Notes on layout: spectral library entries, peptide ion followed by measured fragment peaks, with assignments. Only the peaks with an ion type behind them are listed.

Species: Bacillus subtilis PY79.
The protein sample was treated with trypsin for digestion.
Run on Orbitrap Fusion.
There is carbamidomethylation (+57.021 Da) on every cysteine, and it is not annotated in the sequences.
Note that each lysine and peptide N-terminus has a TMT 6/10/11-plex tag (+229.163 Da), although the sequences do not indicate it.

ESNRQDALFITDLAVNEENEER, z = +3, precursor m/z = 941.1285
120.081  136 immonium F; 158.092  28 y1-NH3; 175.119  186 y1; 215.139  26 int. IT; 230.170  123 intact tag;
244.093  68 int. QD; 287.135  25 y2-NH3; 304.162  156 y2; 330.166  33 int. ITD; 331.218  37 a1;
355.125  28 int. NEE-H2O; 358.698  49 b4 2+; 359.213  47 b1; 373.137  31 int. NEE; 401.203  29 int. TDLA;
433.205  97 y3; 446.246  27 b2; 507.246  29 b7-NH3 2+; 530.223  36 y4-NH3; 547.249  60 y4;
560.288  40 b3; 676.292  73 y5; 699.363  41 b4-NH3; 752.904  43 b11 2+; 805.333  112 y6;
827.422  60 b5-NH3; 902.353  31 y7-NH3; 919.379  76 y7; 959.476  752 b6; 1013.487  139 b7-NH3;
1018.447  115 y8; 1030.514  303 b7; 1089.485  83 y9; 1115.603  267 a8; 1126.569  98 b8-NH3;
1143.599  389 b8; 1202.569  166 y10; 1262.665  407 a9; 1273.636  38 b9-NH3; 1290.666  477 b9;
1317.600  26 y11; 1403.752  193 b10; 1418.643  100 y12; 1601.821  129 b12-H2O; 1619.832  999 b12;
1732.916  133 b13; 1803.947  89 b14
Posterior probability: 99%

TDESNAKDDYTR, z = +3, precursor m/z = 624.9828
112.087  66 immonium R-NH3; 158.092  92 y1-NH3; 175.119  607 y1; 230.170  999 intact tag; 303.225  61 a1;
331.218  102 b1; 439.231  379 y3; 446.246  214 b2; 554.258  310 y4; 575.285  108 b3;
651.335  63 b8-H2O 2+; 660.345  136 b8 2+; 662.324  73 b4; 1434.712  587 b9; 1872.936  602 prec
Posterior probability: 99%

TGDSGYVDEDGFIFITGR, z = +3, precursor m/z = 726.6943
102.055  173 immonium E; 120.081  563 immonium F; 136.076  885 immonium Y; 175.119  365 y1; 230.171  804 intact tag;
315.178  98 y3-H2O; 333.189  188 y3; 446.274  178 y4; 503.268  362 b3; 590.300  144 b4;
593.342  543 y5; 619.327  96 a5; 647.322  999 b5; 706.426  356 y6; 782.390  737 a6;
810.385  953 b6; 853.493  156 y7; 909.453  174 b7; 910.508  368 y8; 1024.479  243 b8;
1025.547  475 y9; 1154.584  161 y10; 1269.612  179 y11
Posterior probability: 90%